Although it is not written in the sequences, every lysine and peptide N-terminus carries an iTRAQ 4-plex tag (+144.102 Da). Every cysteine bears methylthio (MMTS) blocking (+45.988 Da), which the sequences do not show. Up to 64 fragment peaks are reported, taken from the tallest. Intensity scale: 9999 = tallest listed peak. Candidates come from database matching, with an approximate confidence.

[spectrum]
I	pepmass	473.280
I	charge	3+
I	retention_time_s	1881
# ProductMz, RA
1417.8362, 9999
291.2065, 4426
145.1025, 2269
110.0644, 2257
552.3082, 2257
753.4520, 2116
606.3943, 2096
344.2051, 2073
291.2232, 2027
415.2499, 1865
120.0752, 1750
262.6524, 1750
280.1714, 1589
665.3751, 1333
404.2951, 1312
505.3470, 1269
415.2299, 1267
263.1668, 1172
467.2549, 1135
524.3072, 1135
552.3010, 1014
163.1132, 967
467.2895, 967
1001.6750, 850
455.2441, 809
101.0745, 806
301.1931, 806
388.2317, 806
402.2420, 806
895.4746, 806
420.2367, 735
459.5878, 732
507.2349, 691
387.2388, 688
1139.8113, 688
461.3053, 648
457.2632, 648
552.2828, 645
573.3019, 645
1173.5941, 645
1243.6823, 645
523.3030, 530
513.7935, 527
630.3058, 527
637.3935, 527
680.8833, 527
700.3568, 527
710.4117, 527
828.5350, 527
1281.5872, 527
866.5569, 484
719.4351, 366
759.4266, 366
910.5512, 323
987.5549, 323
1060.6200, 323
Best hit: AQAHLFTTIK
Conf.: 0.99
Modified residues: only the fixed ones
Elemental formula: C60[13C]6H108N16[15N]2O16
Backbone bonds with an ion: 7 of 9
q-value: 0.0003
Residues whose order the peaks leave open: A1-Q2, I9-K10
Interpreted peaks: 1417.8362 [p+], 753.4520 [y_5+], 606.3943 [y_4+], 344.2051 [b_2+], 415.2499 [b_3+], 665.3751 [b_5+], 404.2951 [y_2+], 505.3470 [y_3+], 524.3072 [a_4+], 552.3010 [b_4+], 467.2895 [p-H2O+++], 895.4746 [b_7-H2O+], 457.2632 [b_7++], 637.3935 [a_5+], 866.5569 [y_6+]

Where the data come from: The sample material stems from Arabidopsis thaliana. The sample: material: root; fraction: SCX fraction 48. Proteolytic enzyme: trypsin. These spectra were measured on TripleTOF 5600.